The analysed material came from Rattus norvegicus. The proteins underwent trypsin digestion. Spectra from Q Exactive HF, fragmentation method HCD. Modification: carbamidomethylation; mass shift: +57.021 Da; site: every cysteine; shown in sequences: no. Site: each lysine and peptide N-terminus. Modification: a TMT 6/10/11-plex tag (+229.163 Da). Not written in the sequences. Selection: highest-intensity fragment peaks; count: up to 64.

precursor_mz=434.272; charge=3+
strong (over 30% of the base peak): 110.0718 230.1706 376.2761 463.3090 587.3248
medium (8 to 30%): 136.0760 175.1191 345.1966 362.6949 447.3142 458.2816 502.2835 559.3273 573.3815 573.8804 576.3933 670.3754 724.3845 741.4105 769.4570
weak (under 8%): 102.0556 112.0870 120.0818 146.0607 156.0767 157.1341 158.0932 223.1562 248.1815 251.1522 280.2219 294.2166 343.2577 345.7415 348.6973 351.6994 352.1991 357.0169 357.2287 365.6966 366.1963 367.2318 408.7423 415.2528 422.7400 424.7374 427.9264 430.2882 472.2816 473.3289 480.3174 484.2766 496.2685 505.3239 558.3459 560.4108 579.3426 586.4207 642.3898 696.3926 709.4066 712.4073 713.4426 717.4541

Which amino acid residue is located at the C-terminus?
Residue: lysine (K).

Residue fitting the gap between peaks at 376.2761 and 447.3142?
The residue matching the gap of 71.0381 is alanine (A), residue mass 71.0371.

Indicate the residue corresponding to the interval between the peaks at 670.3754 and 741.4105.
gap=71.0351; residue=alanine (A); residue mass=71.0371

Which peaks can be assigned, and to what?
cleaved tag (230.1706), y1 (376.2761), b2 (415.2528), y2-17 (430.2882), y2 (447.3142), b3-18 (484.2766), b3 (502.2835), b5 (670.3754), b6-17 (724.3845), b6 (741.4105)

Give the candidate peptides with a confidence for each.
{"NASPAALAK": 0.99}

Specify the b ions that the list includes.
b2, b3, b5 and b6.

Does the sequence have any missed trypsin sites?
No, none.